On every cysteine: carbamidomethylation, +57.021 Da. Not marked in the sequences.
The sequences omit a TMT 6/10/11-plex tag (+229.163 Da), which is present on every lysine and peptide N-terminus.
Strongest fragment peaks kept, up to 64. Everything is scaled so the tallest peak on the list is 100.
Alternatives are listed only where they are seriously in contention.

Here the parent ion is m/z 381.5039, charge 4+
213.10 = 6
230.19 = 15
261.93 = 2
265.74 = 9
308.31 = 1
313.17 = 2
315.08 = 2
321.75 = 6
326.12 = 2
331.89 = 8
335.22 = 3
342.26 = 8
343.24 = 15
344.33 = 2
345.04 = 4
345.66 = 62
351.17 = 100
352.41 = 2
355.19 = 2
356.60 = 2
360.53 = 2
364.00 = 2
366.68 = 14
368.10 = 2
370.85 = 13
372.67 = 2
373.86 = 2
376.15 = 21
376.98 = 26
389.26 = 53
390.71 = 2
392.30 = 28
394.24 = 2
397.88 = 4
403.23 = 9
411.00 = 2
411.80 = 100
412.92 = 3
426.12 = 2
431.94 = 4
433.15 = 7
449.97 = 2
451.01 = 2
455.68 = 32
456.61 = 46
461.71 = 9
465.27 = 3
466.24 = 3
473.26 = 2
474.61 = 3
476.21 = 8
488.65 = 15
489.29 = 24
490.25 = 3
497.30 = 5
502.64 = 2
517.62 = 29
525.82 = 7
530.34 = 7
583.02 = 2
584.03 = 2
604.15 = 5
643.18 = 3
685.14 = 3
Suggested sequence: LLQRPRPGK (confidence 0.99)
Elemental formula: C63[13C]8H125N19[15N]2O15; Calculated mass: 1521.9873 Da; Intensity explained: 16%; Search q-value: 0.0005; Protein: Caskin-1 (Caskin1, Q6P9K8); Position in protein: 22-30; Organism: Mus musculus; Measured neutral mass: 1521.986 Da
Fragment assignments: 376.15 = y1, 433.15 = y2, 530.34 = y3, 265.74 = y3 2+, 392.30 = y5 2+, 343.24 = b1, 370.85 = b4 2+, 376.98 = precursor-H2O 4+

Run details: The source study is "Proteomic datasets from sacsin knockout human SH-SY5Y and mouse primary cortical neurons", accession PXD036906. Taxonomy: Mus musculus. The protein sample was treated with trypsin for digestion. Fragmentation | CID. MS2 resolution: low (0.5 m/z tolerance).